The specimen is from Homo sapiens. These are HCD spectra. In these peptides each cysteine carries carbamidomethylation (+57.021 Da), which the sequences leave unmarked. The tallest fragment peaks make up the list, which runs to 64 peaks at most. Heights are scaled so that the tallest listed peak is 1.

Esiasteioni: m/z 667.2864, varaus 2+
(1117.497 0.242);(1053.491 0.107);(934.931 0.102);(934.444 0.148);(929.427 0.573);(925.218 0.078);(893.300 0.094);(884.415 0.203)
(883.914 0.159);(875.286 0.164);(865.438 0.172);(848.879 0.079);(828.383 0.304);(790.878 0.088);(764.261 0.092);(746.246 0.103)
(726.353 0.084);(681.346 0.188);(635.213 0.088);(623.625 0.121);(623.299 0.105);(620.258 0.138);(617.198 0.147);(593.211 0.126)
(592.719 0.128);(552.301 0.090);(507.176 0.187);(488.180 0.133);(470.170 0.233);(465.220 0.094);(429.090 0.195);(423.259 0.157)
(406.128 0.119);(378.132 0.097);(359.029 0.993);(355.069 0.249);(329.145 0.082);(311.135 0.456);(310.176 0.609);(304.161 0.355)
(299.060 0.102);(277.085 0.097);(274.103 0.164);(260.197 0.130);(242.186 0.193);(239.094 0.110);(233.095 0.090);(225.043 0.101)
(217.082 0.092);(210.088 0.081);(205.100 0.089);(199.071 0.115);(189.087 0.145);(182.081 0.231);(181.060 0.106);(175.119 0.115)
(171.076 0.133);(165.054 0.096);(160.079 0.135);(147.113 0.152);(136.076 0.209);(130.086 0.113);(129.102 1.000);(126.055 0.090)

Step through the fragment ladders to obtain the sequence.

For the precursor at m/z 667.2864 in charge state 2+, the neutral mass is 1332.558 Da.

The y ladder begins at 19.018 (water plus a proton) and is read from the C-terminus:
y1 182.081: +163.063 = Y
y2 310.176: +128.095 = K
y3 423.259: +113.083 = L/I
y4 552.301: +129.042 = E
y5 681.346: +129.045 = E
y6 828.383: +147.037 = M(+15.99)
y7 929.427: +101.044 = T
y9 1117.497: +188.070 = maybe G + M, or S + T; order not shown
Last y ion to whole peptide (MH+): 216.07 = maybe D + T, or E + S; order not shown

b series read N-terminus first; origin at a proton (1.007):
b2 217.082: +216.075 = maybe D + T, or E + S; order not shown
b3 274.103: +57.021 = G

b 274.103 plus y 929.427 differs from the neutral mass plus two protons by 131.04 = M

So far the sequence reads [216.075 Da]GMTM(+15.99)EELKY, with masses in place of the unread parts. Any L could be I.

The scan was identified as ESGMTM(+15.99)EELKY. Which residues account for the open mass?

216.075: ES, 216.075 by calculation
Its calculated mass is 1332.558 Da, and the precursor gives 1332.558.

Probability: 99%
Marked peaks: y_1 182.08, y_2 310.18, y_3 423.26, y_4 552.30, y_5 681.35, y_6 828.38, y_7 929.43, y_7^2+ 465.22, y_9 1117.50, b_2 217.08, b_3 274.10, y_9-CH4SO 1053.49, b_2-H2O 199.07, b_5-H2O 488.18, b_6-H2O 635.21, b_7-H2O 764.26, b_8-H2O 893.30, a_2 189.09, internal-TM(+15.99)E 378.13, internal-M(+15.99)EE 406.13, internal-TM(+15.99)EE 507.18, immonium Y 136.08